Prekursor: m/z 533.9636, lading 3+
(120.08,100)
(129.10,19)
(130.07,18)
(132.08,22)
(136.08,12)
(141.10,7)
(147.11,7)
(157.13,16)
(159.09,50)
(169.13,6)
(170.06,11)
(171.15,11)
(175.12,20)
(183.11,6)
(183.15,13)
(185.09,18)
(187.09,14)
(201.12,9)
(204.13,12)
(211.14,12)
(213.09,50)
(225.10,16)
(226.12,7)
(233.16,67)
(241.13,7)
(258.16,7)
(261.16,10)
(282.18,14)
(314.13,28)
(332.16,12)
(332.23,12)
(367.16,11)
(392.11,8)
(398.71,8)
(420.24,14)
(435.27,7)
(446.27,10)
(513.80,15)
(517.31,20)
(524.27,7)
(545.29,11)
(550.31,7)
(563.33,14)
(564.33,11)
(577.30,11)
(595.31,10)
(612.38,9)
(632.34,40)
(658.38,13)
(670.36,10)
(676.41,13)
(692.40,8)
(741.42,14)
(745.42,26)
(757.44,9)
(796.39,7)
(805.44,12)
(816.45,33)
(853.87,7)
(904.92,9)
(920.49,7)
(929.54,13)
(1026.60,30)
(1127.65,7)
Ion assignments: 147.11 (y1 +K), 332.23 (y2 +K(cam)), 446.27 (y3 +N), 517.31 (y4 +A), 632.34 (y5 +D), 745.42 (y6 +L), 816.45 (y7 +A), 929.54 (y8 +L), 1026.60 (y9 +P), 513.80 (y9^2+), 1127.65 (y10 +T), 564.33 (y10^2+), 670.36 (y12^2+ +PD), 261.16 (b2 +LF), 129.10 (y1-H2O), 233.16 (a2), 282.18 (internal PLA), 314.13 (internal PDT), 524.27 (internal PDTPL), 120.08 (Imm-F)
Likeliest peptide: LFPDTPLALDANK(cam)K
P(correct): 75%

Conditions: Taxon: Homo sapiens. Cleaved with trypsin. The measurements used Q Exactive HF as the mass spectrometer and HCD for fragmentation.